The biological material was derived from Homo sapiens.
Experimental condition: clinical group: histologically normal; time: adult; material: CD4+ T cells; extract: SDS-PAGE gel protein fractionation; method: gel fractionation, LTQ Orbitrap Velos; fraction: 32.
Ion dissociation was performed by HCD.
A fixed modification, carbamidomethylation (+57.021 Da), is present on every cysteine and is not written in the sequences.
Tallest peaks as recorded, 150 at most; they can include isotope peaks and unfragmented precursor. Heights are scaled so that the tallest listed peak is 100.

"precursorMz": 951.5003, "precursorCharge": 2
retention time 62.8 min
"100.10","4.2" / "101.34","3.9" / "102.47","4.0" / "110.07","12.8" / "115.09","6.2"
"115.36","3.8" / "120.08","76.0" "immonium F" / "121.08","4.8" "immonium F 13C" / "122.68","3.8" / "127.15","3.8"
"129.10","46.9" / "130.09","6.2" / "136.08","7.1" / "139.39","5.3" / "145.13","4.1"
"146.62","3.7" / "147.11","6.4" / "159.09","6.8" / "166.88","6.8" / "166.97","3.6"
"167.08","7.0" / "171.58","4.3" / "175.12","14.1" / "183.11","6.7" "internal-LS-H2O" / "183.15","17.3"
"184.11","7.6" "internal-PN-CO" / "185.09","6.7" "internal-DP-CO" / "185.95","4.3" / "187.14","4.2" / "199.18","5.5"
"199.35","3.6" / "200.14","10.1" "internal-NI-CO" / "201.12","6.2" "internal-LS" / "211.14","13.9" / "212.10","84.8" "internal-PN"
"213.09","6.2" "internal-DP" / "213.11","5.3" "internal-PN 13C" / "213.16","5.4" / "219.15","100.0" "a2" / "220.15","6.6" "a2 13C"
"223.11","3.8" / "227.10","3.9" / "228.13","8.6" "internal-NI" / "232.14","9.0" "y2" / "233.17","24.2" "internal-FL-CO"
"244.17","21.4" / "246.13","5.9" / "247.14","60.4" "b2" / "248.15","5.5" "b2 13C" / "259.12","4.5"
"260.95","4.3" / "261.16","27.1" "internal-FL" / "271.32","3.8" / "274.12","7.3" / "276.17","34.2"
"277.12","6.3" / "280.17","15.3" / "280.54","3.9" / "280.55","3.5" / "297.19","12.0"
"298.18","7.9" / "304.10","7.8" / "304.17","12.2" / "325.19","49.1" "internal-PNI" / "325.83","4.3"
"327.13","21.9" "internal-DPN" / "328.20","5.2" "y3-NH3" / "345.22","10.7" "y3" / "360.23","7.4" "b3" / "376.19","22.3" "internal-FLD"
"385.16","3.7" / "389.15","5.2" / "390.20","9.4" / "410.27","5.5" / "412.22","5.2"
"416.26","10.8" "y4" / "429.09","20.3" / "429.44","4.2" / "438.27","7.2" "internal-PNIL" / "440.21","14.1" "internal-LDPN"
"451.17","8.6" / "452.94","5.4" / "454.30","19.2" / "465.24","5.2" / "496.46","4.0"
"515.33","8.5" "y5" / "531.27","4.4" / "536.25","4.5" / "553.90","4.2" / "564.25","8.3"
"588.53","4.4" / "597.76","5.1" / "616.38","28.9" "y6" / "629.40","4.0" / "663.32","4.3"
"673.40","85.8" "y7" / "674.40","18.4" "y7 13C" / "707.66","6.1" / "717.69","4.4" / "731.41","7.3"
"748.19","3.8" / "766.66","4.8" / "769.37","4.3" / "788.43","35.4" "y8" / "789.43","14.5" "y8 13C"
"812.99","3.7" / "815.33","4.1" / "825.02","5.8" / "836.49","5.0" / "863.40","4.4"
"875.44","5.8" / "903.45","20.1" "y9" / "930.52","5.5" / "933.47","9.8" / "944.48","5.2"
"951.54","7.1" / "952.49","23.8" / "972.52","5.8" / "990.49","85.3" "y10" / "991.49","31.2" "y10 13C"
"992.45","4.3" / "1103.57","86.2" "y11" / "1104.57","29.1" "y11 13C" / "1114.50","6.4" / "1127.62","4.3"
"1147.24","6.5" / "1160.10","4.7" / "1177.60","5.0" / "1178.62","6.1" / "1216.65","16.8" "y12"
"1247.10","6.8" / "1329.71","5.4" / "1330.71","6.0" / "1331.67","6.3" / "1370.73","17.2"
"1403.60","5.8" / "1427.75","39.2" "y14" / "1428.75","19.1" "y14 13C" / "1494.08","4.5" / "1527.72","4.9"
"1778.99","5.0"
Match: VFLDPNILSDDGTVALRG [almost certain, 99%]
Elemental formula: C84H136N22O28
Explained intensity: 61%
Protein match: Prolyl endopeptidase (PREP, P48147)
Taxon: Homo sapiens
Neutral mass: 1900.986 Da
Order not fixed by the main ion series: V1-F2, P5-N6, R17-G18